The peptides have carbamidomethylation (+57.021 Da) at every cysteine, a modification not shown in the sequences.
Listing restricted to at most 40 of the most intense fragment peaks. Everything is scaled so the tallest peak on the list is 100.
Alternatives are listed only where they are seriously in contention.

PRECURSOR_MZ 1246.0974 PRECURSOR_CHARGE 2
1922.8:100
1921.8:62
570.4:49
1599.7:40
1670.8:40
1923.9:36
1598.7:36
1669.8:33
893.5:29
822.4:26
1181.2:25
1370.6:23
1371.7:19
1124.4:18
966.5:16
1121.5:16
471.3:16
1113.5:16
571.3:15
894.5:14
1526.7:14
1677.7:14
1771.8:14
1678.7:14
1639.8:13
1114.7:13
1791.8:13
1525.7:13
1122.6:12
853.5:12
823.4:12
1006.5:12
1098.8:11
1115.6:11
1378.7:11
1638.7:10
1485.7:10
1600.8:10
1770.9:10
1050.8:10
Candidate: VIEEVPGELM[Oxidation]QEDLATDDVM[Oxidation]LL
Estimated probability: 0.90
Modified residues: oxidation on M10 and oxidation on M20
Calculated mass: 2490.1757 Da
Mass error: +1.8 ppm
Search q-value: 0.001
Observed mass: 2490.180 Da
Stretches of unproven order: V1-E4, P6-E8, Q11-E12, D17-L22
Peak labels:
471.3: b_4
570.4: b_5
571.3: b_5 isotope
822.4: y_7
823.4: y_7 isotope
853.5: b_8
893.5: y_8
894.5: y_8 isotope
966.5: b_9
1006.5: y_9
1113.5: b_10
1114.7: b_10 isotope
1121.5: y_10
1122.6: y_10 isotope
1370.6: b_12
1371.7: b_12 isotope
1378.7: y_12
1485.7: b_13
1525.7: y_13
1526.7: y_13 isotope
1598.7: b_14
1599.7: b_14 isotope
1638.7: y_14
1669.8: b_15
1670.8: b_15 isotope
1770.9: b_16
1921.8: y_17

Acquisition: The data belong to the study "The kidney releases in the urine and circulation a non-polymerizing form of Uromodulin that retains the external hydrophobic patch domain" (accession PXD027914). Derived from Homo sapiens. The study asks whether a non-polymerizing form of uromodulin that keeps the external hydrophobic patch (THP+EHP) exists in urine and serum. Uromodulin was immunoprecipitated from human urine (after removing polymerizing THP) or from serum and digested with trypsin or chymotrypsin to map its C terminus by LC-MS/MS with different fragmentation modes. Recorded for this sample: method: Orbitrap Fusion Lumos, chymotrypsin digest, CID. Protease: chymotrypsin. The experiment used CID for fragmentation. Expect fragment mass errors of up to 0.5 m/z.